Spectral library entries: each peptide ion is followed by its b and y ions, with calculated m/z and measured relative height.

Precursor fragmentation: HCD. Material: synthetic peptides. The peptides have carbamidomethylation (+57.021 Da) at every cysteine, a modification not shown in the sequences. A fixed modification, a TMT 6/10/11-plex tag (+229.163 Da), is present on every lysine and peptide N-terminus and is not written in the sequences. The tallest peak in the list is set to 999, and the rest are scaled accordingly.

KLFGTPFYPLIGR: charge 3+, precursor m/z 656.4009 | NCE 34
503.328   999 (b5²⁺) / 625.389   539 (b7²⁺) / 706.921   529 (b8²⁺) / 555.361   450 (y5) / 424.294   380 (b3²⁺) / 962.546   340 (y8) / 452.805   280 (b4²⁺) / 350.760   270 (b2²⁺) / 175.119   200 (y1) / 481.777   170 (y8²⁺)
294.218   160 (b1²⁺) / 718.425   160 (y6) / 811.989   130 (b10²⁺) / 1005.650   90 (b5) / 1120.615   90 (y10) / 865.493   70 (y7) / 232.140   60 (y2) / 278.184   60 (y5²⁺) / 345.224   50 (y3) / 587.428   50 (b1)
1267.683   40 (y11) / 458.309   30 (y4) / 755.447   30 (b9²⁺) / 897.042   30 (b12²⁺) / 904.602   30 (b4) / 1063.594   30 (y9) / 359.716   20 (y6²⁺) / 532.300   20 (y9²⁺) / 700.512   20 (b2) / 868.531   20 (b11²⁺)
1249.771   10 (b7) / 1380.767   10 (y12)

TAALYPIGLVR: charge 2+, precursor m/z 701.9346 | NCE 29
749.440   999 (b5) / 175.119   769 (y1) / 586.376   669 (b4) / 331.218   639 (b1) / 654.430   539 (y6) / 402.255   440 (b2) / 473.292   430 (b3) / 817.493   400 (y7) / 1072.651   380 (y10) / 1001.614   280 (y9)
930.577   230 (y8) / 1016.598   160 (b8) / 959.576   140 (b7) / 1228.750   140 (b10) / 1129.682   90 (b9) / 444.293   80 (y4) / 274.187   70 (y2)

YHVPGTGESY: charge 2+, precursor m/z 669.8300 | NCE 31
629.361   999 (b3) / 530.292   759 (b2) / 710.299   300 (y7) / 535.777   150 (b8²⁺) / 269.113   130 (y2) / 393.234   130 (b1) / 182.081   90 (y1) / 471.256   60 (b7²⁺) / 579.293   60 (b9²⁺) / 392.221   50 (b5²⁺)
783.435   40 (b5) / 1070.547   40 (b8) / 442.745   30 (b6²⁺) / 884.483   20 (b6) / 941.504   20 (b7) / 556.225   10 (y5) / 613.246   10 (y6) / 809.368   10 (y8)

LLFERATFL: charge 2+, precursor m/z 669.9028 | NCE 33
996.551   999 (y8) / 343.254   829 (b1) / 604.355   809 (b8²⁺) / 444.779   629 (b5²⁺) / 456.338   589 (b2) / 279.170   549 (y2) / 883.467   529 (y7) / 732.449   500 (b4) / 530.821   440 (b7²⁺) / 607.356   420 (y5)
603.407   370 (b3) / 480.297   160 (b6²⁺) / 736.399   120 (y6) / 132.102   60 (y1) / 380.218   60 (y3) / 1060.635   50 (b7)

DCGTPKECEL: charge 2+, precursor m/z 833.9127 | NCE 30
768.365   999 (b9²⁺) / 623.829   549 (b7²⁺) / 345.197   539 (b1) / 1004.528   480 (y6) / 663.297   460 (b4) / 559.307   300 (b6²⁺) / 703.844   280 (b8²⁺) / 1322.628   190 (y9) / 505.228   180 (b2) / 562.249   130 (b3)
1162.598   100 (y8) / 1105.576   50 (y7) / 421.175   20 (y3) / 907.476   20 (y5) / 1246.650   20 (b7)

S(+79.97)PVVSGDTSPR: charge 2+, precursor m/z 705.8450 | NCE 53
460.251   999 (y4) / 175.119   679 (y1) / 272.172   619 (y2) / 397.169   260 (b1) / 359.204   210 (y3) / 719.332   80 (y7) / 593.290   70 (b3) / 818.400   70 (y8) / 632.300   40 (y6) / 1014.521   40 (y10)
917.469   30 (y9) / 575.278   20 (y5) / 692.358   10 (b4)

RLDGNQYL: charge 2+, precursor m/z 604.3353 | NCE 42
457.256   999 (b6²⁺) / 393.227   794 (b5²⁺) / 785.447   561 (b5) / 614.382   328 (b3) / 913.505   246 (b6) / 295.165   233 (y2) / 132.102   219 (y1) / 386.271   205 (b1) / 671.404   137 (b4) / 336.206   123 (b4²⁺)
538.788   110 (b7²⁺) / 499.355   55 (b2)

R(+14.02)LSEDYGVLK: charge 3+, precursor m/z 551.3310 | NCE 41
422.740   999 (b5²⁺) / 489.360   729 (y2) / 376.276   669 (y1) / 645.450   240 (y4) / 844.473   200 (b5) / 532.782   190 (b7²⁺) / 1064.557   120 (b7) / 588.428   100 (y3) / 808.513   100 (y5) / 365.226   90 (b4²⁺)
504.272   90 (b6²⁺) / 200.647   50 (b1²⁺) / 729.446   40 (b4) / 400.287   30 (b1) / 582.317   30 (b8²⁺) / 1163.626   30 (b8) / 300.705   20 (b3²⁺) / 1007.536   20 (b6) / 257.189   10 (b2²⁺)

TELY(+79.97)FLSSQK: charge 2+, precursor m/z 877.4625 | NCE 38
460.260   999 (b2) / 376.276   829 (y1) / 678.398   719 (y4) / 573.345   599 (b3) / 331.218   519 (b1) / 591.366   509 (y3) / 816.374   450 (b4) / 938.551   360 (y6) / 791.482   330 (y5) / 963.443   310 (b5)
504.334   290 (y2) / 1076.527   220 (b6) / 1294.665   110 (y8) / 1181.581   100 (y7) / 1163.559   50 (b7) / 1378.649   40 (b9) / 1423.707   30 (y9) / 1250.591   20 (b8)

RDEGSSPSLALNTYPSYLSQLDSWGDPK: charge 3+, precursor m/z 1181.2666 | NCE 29
473.328   999 (y2) / 779.407   227 (b13²⁺) / 861.426   227 (b6) / 645.377   182 (y4) / 860.939   182 (b14²⁺) / 918.488   182 (y6) / 1033.515   182 (y7) / 615.320   136 (b10²⁺) / 728.883   136 (b12²⁺) / 1034.513   136 (b17²⁺)
1361.690   136 (y10) / 1535.236   136 (b26²⁺) / 1720.870   136 (b14) / 376.276   91 (y1) / 831.456   91 (y5) / 911.465   91 (y14²⁺) / 1091.055   91 (b18²⁺) / 1146.599   91 (y8) / 1229.632   91 (b10) / 1312.656   91 (b22²⁺)
1342.716   91 (b11) / 1821.922   91 (y14) / 579.801   45 (b9²⁺) / 671.862   45 (b11²⁺) / 1134.571   45 (b19²⁺) / 1158.595   45 (b9) / 1198.600   45 (b20²⁺) / 1255.142   45 (b21²⁺) / 1356.172   45 (b23²⁺) / 1474.774   45 (y11)
1557.807   45 (b13)

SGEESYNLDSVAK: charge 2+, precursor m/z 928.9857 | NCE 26
633.413   999 (y4) / 1224.558   529 (b9) / 376.276   450 (y1) / 447.313   410 (y2) / 632.309   280 (b4) / 503.266   240 (b3) / 748.440   190 (y5) / 882.404   150 (b6) / 975.567   150 (y7) / 317.202   140 (b1)
719.341   140 (b5) / 996.447   140 (b7) / 861.524   110 (y6) / 546.381   100 (y3) / 1109.531   100 (b8) / 1481.696   100 (b12) / 1410.659   90 (b11) / 1138.631   80 (y8) / 1354.705   70 (y10) / 1311.590   60 (b10)
374.224   50 (b2) / 1483.748   30 (y11)

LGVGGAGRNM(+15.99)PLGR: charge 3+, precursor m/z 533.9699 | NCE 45
175.119   999 (y1) / 442.277   849 (y4) / 613.387   719 (b5) / 400.276   629 (b2) / 449.277   519 (b8²⁺) / 506.298   450 (b9²⁺) / 343.254   400 (b1) / 499.344   370 (b3) / 556.366   340 (b4) / 232.140   290 (y2)
684.424   290 (b6) / 741.446   210 (b7) / 345.224   130 (y3) / 579.816   90 (b10²⁺) / 221.642   70 (y4²⁺) / 589.313   30 (y5)

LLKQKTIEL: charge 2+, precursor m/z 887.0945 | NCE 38
821.547   999 (b8²⁺) / 700.484   789 (b6²⁺) / 757.026   669 (b7²⁺) / 475.276   569 (y4) / 649.960   460 (b5²⁺) / 343.254   420 (b1) / 813.596   290 (b3) / 456.338   220 (b2) / 941.655   220 (b4) / 715.971   200 (y8²⁺)
832.534   190 (y5) / 960.593   190 (y6) / 1317.851   150 (y7) / 1430.935   150 (y8) / 659.429   90 (y7²⁺) / 374.229   50 (y3) / 471.331   40 (b4²⁺)